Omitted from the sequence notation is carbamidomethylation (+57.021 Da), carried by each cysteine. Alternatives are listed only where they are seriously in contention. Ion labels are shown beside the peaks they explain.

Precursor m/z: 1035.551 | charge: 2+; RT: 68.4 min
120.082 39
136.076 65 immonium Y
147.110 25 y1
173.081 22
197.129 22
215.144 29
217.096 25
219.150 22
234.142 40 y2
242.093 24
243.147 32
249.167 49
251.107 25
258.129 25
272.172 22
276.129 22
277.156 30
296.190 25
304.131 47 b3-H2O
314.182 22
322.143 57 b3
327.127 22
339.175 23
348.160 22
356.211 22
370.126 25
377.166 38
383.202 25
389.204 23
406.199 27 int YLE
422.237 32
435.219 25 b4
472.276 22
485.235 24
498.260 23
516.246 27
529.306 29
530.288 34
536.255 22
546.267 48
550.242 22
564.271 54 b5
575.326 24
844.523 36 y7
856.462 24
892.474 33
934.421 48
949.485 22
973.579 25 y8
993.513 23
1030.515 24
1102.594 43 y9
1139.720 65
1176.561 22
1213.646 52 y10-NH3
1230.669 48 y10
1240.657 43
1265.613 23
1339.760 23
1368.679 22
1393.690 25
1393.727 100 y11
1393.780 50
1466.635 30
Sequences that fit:
* ASYLEIYQEEIRDLLSK	0.99
Theoretical neutral mass: 2069.0681 Da | Intensity explained: 31% | Backbone bonds with an ion: 10 of 16 | Precursor neutral mass: 2069.087 Da

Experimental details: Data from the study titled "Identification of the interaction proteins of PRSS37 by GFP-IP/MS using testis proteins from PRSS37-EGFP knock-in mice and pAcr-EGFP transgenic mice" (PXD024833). The sample material stems from Mus musculus. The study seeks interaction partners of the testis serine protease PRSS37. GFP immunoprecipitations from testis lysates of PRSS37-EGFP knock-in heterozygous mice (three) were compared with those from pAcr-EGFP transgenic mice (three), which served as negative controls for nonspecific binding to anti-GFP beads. Recorded for this sample: material: testis; genotype: PRSS37-EGFP knock-in heterozygous; extract: anti-GFP immunoprecipitation. The enzyme used for digestion was trypsin. Run on TripleTOF 5600.